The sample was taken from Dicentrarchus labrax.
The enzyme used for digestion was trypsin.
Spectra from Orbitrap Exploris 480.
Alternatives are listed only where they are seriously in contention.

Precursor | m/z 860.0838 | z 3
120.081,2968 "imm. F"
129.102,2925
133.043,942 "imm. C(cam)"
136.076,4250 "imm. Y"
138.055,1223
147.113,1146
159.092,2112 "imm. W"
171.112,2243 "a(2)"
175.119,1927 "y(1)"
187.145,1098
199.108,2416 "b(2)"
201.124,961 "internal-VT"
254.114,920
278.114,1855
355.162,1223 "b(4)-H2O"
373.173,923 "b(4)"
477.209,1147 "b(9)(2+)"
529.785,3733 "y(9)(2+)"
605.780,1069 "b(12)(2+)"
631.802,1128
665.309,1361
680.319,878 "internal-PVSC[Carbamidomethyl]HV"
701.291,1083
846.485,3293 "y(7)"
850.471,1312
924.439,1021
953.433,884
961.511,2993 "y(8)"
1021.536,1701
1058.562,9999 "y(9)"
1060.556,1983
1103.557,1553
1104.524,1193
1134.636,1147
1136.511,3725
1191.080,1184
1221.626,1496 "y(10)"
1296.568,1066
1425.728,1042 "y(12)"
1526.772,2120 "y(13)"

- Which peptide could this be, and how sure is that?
  TPSSPVSC[Carbamidomethyl]HVTGFYPDSATLIWR
Conf.: near certain
Close rivals: none found

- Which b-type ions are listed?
  b2, b4, b9 and b12.

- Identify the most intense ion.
  The peak at m/z 1058.562 is the ion y(9), which here means the last 9 residues (PDSATLIWR), charge 1+.

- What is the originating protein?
  Ig-like domain-containing protein (A0A8C4I9A9), residues 212 to 234 (other genes whose proteins hold it: 3).

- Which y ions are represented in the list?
  y1, y7, y8, y9, y10, y12 and y13.